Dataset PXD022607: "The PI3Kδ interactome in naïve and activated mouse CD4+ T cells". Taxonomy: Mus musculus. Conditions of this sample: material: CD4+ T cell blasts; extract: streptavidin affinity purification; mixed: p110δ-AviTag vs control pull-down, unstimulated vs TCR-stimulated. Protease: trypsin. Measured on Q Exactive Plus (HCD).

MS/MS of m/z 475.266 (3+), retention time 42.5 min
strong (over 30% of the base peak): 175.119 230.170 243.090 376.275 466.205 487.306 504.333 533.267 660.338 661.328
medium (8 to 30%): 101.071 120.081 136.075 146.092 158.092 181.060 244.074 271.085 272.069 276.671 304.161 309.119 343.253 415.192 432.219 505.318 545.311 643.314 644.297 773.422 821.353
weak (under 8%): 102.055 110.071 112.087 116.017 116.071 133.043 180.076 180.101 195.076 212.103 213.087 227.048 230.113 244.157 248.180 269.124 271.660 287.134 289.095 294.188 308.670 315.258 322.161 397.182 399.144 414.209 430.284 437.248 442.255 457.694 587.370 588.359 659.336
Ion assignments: 376.275 (y1), 504.333 (y2), 343.253 (b1), 430.284 (b2), 545.311 (b3), 660.338 (b4), 773.422 (b5), 487.306 (y2-NH3), 244.157 (y2-NH3^2), 587.370 (y3-CH4SO), 315.258 (a1), 101.071 (immonium Q), 230.170 (whole tag)
Likeliest peptide: [TMT6plex]-ISDDLM[Oxidation]QK[TMT6plex] - very high, 99%
Elemental formula: C55[13C]8H108N12[15N]2O20S
Calculated mass: 1422.7794 Da
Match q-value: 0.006
From protein: 26S proteasome non-ATPase regulatory subunit 3 (Psmd3, P14685)
Position in protein: 183-190
Taxon: Mus musculus
Residues the ladder does not order: none